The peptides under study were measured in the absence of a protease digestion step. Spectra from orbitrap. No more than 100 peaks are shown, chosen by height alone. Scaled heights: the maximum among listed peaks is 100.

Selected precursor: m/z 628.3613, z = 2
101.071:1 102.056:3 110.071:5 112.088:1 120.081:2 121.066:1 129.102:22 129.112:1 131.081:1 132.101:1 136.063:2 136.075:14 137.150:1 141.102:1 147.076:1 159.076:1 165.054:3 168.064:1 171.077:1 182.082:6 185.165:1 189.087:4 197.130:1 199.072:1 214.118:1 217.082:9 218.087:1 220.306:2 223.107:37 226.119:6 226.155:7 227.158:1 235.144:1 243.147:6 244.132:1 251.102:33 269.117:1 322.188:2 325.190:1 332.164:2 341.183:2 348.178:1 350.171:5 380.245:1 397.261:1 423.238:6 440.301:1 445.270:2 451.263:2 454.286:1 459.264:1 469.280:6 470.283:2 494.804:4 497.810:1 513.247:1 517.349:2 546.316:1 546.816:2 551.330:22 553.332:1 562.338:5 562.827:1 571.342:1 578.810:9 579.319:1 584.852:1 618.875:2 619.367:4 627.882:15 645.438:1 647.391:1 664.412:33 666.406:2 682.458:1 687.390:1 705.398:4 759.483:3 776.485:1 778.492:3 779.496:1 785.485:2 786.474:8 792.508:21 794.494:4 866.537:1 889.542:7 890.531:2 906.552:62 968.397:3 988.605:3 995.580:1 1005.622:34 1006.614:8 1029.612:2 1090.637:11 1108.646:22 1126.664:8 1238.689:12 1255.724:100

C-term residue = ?
F = phenylalanine.

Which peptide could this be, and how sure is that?
#1 SYVNKIKTRF [0.99]

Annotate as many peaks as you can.
y(2) 322.188; y(3) 423.238; y(4) 551.330; y(5) 664.412; y(6) 792.508; y(7) 906.552; y(8) 1005.622; y(9)++ 584.852; b(2) 251.102; b(3) 350.171; b(6) 705.398; b(9) 1090.637; y(5)-NH3 647.391; y(7)-NH3++ 445.270; y(8)-NH3++ 494.804; b(3)-H2O 332.164; b(6)-H2O 687.390; a(2) 223.107; p 1255.724; int. VN 214.118; int. NK 243.147; immonium R-NH3 112.088; immonium F 120.081; immonium R 129.112; immonium Y 136.075

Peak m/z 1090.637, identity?
That's b(9) at m/z 1090.637, in other words the first 9 residues (SYVNKIKTR), charge 1+.